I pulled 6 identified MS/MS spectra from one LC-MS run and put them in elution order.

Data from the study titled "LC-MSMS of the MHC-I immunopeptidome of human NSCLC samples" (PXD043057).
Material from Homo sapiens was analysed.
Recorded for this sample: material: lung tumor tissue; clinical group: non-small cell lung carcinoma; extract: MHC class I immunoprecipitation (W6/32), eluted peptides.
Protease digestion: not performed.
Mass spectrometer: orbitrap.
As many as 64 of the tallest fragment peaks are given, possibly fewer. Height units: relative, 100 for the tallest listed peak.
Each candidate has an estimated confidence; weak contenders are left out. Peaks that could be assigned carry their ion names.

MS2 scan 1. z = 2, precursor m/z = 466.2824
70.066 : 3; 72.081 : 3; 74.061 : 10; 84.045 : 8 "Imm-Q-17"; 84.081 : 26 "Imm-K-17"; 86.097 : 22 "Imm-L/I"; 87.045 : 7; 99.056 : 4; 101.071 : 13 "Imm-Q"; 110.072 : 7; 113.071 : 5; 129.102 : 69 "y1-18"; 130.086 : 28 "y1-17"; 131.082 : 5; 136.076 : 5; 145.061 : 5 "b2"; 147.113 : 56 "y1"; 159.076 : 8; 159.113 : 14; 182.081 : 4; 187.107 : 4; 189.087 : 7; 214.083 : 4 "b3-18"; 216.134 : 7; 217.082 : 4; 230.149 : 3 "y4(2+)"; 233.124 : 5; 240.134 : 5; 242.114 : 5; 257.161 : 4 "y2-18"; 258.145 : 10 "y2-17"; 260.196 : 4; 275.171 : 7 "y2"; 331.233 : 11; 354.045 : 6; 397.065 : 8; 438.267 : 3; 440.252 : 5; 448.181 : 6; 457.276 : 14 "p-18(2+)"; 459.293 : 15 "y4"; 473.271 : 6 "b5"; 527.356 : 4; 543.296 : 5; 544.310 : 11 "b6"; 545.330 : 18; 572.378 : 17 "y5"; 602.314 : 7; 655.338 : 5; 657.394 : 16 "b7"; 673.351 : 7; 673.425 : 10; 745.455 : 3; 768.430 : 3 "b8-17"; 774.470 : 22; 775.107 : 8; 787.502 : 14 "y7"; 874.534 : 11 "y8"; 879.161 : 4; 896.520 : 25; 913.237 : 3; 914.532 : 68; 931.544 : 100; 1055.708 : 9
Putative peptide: GSSKIAIQK
Probability: 0.99
Alternatives: n/a
Probable co-eluting peptide: GTTKVDALK (2+), giving 159.076 [b2] | 260.196 [y2] | 331.233 [y3] | 545.330 [y5] | 602.314 [b6] | 673.351 [b7] | 673.425 [y6] | 774.470 [y7]

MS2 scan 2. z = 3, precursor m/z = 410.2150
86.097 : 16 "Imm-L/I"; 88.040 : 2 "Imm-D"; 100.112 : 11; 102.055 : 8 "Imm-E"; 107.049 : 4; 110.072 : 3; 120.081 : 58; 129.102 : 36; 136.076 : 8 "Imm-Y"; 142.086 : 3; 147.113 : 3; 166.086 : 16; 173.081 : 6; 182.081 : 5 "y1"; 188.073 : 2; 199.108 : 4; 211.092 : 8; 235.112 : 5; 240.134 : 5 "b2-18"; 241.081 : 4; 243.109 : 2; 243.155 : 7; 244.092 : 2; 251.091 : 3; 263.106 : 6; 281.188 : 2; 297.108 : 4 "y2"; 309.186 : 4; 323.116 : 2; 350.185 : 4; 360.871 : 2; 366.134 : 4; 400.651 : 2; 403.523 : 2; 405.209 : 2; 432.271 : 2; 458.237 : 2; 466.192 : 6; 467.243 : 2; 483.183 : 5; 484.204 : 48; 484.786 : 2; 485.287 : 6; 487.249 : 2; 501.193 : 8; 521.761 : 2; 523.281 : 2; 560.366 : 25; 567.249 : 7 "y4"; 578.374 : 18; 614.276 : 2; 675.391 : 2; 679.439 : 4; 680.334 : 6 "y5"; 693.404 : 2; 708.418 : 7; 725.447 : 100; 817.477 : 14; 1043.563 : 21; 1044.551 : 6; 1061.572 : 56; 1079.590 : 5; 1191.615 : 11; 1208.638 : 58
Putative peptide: KEKYINRDY
Probability: 0.90
Alternatives: n/a

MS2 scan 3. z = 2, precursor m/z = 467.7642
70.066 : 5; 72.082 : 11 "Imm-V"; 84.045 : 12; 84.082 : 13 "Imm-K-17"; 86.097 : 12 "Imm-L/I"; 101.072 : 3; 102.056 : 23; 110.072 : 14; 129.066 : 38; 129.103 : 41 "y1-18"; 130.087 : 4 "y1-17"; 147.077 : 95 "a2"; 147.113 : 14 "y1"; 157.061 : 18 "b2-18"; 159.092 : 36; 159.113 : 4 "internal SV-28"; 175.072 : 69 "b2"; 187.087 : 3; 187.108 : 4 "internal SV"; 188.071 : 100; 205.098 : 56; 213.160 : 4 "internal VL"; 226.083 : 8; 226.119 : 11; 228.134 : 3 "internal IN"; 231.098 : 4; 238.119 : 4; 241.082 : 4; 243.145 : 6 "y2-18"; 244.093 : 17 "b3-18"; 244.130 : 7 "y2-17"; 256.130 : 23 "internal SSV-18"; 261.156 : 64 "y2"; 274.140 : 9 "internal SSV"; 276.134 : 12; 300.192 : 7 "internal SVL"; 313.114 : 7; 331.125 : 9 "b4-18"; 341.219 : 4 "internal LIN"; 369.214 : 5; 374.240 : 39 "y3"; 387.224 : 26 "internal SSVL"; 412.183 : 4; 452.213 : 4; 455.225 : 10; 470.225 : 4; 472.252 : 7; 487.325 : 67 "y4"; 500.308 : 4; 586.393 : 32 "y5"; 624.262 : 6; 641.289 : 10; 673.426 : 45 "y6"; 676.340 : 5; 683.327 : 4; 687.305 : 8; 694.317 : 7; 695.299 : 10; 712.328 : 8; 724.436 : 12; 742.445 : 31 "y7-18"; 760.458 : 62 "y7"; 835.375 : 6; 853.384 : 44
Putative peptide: SSSSVLINK
Probability: 0.99
Alternatives: n/a

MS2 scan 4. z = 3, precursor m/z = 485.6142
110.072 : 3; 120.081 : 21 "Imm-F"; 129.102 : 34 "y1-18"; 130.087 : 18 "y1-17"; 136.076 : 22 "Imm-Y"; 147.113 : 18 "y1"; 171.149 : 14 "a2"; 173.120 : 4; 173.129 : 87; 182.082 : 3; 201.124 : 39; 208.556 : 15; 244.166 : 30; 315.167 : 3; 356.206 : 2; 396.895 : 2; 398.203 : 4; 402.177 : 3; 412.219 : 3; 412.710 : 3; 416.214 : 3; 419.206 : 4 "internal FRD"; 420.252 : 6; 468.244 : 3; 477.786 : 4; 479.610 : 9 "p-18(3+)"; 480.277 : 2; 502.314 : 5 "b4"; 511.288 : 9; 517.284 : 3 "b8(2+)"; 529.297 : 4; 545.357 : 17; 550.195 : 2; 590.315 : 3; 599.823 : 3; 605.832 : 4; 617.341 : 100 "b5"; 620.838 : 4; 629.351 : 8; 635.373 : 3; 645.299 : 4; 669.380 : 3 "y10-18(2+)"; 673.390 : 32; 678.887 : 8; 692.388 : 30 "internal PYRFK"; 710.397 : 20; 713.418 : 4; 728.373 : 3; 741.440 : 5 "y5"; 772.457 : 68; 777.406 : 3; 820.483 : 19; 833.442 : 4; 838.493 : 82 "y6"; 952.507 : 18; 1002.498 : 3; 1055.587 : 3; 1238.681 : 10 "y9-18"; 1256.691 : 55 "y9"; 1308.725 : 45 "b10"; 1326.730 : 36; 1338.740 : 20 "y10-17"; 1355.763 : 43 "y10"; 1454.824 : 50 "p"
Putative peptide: VVFRDPYRFKK
Probability: 0.99
Alternatives: n/a

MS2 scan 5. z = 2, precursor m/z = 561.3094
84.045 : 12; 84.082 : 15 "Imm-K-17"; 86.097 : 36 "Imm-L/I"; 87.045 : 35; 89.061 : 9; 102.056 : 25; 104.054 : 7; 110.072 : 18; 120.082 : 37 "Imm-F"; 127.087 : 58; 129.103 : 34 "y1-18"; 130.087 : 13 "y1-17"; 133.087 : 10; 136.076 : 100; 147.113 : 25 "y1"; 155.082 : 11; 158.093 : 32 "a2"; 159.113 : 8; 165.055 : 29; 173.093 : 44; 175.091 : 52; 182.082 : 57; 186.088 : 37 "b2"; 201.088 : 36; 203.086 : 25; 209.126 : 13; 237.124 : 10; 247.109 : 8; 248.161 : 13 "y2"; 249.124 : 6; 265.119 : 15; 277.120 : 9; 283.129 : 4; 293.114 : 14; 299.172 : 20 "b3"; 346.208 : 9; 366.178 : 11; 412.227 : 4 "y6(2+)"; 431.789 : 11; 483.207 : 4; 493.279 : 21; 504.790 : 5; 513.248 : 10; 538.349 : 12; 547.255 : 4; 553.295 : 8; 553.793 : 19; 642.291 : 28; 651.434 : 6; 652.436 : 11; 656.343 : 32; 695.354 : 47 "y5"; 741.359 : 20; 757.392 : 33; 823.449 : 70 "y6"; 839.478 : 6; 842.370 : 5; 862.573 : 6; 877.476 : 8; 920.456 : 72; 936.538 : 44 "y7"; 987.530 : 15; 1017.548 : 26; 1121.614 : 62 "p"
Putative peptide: NAIKWNFTK
Probability: 0.99
Alternatives: n/a
Probable co-eluting peptide: AMYTYFQAK (2+), giving 203.086 [b2] | 346.208 [y3] | 493.279 [y4] | 656.343 [y5] | 757.392 [y6] | 920.456 [y7]

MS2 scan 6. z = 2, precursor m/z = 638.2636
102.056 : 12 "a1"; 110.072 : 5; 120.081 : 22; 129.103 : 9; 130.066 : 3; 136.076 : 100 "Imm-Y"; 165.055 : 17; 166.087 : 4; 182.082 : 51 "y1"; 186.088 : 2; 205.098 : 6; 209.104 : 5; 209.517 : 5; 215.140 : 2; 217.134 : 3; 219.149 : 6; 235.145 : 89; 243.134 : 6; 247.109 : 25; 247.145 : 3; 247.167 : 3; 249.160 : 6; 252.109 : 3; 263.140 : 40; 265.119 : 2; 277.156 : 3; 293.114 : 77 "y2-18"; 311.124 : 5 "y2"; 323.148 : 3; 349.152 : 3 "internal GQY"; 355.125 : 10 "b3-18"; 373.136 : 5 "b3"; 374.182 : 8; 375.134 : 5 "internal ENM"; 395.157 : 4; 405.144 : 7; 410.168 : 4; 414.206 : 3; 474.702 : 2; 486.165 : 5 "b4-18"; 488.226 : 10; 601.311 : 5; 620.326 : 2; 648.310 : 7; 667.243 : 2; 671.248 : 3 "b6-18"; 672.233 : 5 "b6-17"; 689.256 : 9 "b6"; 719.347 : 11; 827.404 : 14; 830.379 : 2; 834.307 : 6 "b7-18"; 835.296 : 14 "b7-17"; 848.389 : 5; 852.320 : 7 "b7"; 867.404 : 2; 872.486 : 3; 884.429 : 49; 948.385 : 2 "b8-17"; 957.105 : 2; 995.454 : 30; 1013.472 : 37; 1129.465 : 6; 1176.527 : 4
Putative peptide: EENMGQYIEY
Probability: 0.99
Alternatives: n/a
Probable co-eluting peptide: VYEGPELNHAF (2+), giving 166.087 [y1] | 263.140 [b2] | 374.182 [y3] | 488.226 [y4] | 601.311 [y5] | 827.404 [y7] | 884.429 [y8] | 1013.472 [y9] | 1176.527 [y10]